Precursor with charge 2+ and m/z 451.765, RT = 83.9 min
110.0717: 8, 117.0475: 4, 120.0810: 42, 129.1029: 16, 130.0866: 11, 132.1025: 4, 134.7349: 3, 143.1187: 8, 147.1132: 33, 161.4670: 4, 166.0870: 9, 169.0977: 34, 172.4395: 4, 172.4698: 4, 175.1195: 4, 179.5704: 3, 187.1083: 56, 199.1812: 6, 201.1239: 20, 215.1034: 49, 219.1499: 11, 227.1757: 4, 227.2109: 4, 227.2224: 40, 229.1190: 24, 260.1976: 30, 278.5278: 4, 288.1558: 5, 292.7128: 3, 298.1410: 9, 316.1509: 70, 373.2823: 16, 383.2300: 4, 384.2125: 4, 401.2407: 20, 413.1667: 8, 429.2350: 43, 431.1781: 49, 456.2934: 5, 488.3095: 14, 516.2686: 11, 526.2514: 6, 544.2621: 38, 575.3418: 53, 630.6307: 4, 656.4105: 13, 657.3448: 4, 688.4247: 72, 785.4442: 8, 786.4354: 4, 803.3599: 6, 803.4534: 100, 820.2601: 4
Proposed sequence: VDISDLIK, 99%
PTMs: none; Calculated monoisotopic mass: 901.5120 Da; Bonds covered: 7 of 7; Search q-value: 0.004; Source protein: TBC1 domain family member 8B (tbc1d8b, B0R0W9); Protein positions: 721-728
Matched peaks: 129.1029 is y1-H2O, 130.0866 is y1-NH3, 147.1132 is y1, 187.1083 is a2, 199.1812 is internal LI-CO, 201.1239 is internal IS, 215.1034 is b2, 227.1757 is internal LI, 229.1190 is internal DI, 260.1976 is y2, 298.1410 is internal DIS-H2O, 316.1509 is internal DIS, 373.2823 is y3, 429.2350 is internal ISDL, 431.1781 is internal DISD, 488.3095 is y4, 575.3418 is y5, 688.4247 is y6, 785.4442 is y7-H2O, 803.4534 is y7

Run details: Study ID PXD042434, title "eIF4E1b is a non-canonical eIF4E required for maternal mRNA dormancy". The sample originates from Danio rerio. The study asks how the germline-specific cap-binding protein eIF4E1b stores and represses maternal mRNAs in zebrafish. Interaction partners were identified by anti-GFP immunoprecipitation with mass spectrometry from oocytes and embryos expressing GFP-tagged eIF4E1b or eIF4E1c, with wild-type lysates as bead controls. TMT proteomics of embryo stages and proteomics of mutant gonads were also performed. Anti-GFP agarose immunoprecipitation from oocyte or embryo lysates, on-bead tryptic digestion; nanoLC (PepMap C18, 120 min gradient) on Orbitrap Exploris 480 or Orbitrap Eclipse with FAIMS, data-dependent acquisition. Proteins were cut into peptides with trypsin. Fragmentation was carried out by HCD.